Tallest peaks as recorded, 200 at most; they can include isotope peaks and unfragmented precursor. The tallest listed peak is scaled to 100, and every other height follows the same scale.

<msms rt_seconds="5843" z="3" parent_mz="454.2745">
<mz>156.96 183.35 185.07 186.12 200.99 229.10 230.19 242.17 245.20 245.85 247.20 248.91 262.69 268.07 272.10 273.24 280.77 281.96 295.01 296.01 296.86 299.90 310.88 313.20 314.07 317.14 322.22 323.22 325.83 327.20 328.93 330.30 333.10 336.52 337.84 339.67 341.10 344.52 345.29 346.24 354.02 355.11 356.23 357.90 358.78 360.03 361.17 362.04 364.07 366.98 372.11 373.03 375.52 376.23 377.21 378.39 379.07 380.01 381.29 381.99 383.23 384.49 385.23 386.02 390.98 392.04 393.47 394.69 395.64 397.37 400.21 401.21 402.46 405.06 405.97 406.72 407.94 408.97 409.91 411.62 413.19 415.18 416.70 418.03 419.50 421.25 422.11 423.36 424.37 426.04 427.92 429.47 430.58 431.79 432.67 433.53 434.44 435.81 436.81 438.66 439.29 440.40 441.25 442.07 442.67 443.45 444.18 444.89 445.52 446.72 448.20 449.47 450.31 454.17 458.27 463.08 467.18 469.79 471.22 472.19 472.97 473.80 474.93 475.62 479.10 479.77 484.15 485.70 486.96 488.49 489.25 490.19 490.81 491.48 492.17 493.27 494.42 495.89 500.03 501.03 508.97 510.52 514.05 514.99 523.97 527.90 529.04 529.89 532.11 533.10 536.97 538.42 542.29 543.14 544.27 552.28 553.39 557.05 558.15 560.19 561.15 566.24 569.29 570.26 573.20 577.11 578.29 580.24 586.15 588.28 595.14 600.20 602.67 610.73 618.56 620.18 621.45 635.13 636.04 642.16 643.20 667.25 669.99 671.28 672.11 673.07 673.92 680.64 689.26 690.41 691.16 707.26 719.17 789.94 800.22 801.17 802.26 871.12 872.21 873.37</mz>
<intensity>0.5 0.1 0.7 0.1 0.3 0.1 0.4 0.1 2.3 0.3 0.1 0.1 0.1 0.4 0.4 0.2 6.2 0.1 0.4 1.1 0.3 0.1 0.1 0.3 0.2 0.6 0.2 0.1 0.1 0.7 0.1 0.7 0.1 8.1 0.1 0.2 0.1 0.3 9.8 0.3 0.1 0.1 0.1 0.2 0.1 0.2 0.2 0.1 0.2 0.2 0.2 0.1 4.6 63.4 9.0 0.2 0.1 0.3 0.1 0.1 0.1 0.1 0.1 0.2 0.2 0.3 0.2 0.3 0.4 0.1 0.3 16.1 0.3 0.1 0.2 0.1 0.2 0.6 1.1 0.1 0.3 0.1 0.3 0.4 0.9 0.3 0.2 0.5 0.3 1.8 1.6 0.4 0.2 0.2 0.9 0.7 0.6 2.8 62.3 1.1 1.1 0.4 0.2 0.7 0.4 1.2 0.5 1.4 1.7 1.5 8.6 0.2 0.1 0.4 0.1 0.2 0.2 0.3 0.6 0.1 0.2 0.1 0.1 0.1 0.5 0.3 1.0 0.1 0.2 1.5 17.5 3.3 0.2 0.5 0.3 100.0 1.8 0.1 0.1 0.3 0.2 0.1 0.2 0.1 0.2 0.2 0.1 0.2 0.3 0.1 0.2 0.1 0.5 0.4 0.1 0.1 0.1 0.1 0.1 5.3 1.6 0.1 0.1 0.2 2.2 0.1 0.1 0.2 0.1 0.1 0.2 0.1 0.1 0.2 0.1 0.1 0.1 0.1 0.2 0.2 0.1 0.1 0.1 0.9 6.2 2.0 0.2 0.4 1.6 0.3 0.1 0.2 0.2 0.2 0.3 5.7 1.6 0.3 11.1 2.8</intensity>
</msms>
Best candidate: [TMT6plex]-IEAEEAIK[TMT6plex], 99%
PTMs: a TMT 6/10/11-plex tag on the N-terminus and a TMT 6/10/11-plex tag on K8
Elemental formula: C55[13C]8H107N11[15N]2O19
Intensity explained: 82%
Backbone bonds with an ion: 4 of 7
Measured neutral mass: 1359.802 Da
Residues whose order the peaks leave open: I1-E4
Assignments:
  493.27 b7^2+
  376.23 y1
  436.81 b6^2+
  489.25 y2
  401.21 b5^2+
  872.21 b6
  345.29 y4^2+
  377.21 y1 isotope
  448.20 precursor-18^3+
  672.11 b4
  280.77 y3^2+
  801.17 b5
  560.19 y3
  490.19 y2 isotope
  873.37 b6 isotope
  245.20 y2^2+
  673.07 b4 isotope
  561.15 y3 isotope
  802.26 b5 isotope

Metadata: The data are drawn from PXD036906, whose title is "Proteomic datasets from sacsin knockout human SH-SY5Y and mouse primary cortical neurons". The sample was taken from Mus musculus. The digestion used trypsin. Dissociation method: CID. Fragment m/z values are accurate only to about 0.5.